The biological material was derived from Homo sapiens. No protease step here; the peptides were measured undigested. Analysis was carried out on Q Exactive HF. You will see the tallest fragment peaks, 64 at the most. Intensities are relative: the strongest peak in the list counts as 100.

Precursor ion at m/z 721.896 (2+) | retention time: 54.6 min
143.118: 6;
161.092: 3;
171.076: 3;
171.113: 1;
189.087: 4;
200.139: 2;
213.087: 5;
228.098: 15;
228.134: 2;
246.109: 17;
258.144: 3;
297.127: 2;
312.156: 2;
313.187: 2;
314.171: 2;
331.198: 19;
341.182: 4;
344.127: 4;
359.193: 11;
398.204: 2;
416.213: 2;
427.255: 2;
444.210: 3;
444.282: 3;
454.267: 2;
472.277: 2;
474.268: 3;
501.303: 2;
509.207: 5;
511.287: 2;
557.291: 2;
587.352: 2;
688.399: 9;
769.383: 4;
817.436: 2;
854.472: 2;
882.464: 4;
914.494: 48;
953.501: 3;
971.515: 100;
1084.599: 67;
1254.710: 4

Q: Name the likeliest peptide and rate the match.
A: TSGILGPETLRDLA (confidence 99%)

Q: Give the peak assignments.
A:
internal-GI-CO	143.118
a2	161.092
b2-H2O	171.076
internal-GI	171.113
b2	189.087
b3-H2O	228.098
b3	246.109
internal-SGI	258.144
a4	331.198
b4-H2O	341.182
b4	359.193
a5	444.282
b5-H2O	454.267
b5	472.277
y4	474.268
b6-H2O	511.287
y5	587.352
y6	688.399
y7	817.436
y8	914.494
y9-H2O	953.501
y9	971.515
y10	1084.599
y12	1254.710

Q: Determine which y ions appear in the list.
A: y4, y5, y6, y7, y8, y9, y10 and y12.

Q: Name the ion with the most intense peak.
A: m/z: 971.515 | Ion: y9 | Description: the last 9 residues (GPETLRDLA), charge 1+

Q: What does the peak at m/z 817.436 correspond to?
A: The peak at m/z 817.436 belongs to y7, i.e. the last 7 residues (ETLRDLA), charge 1+.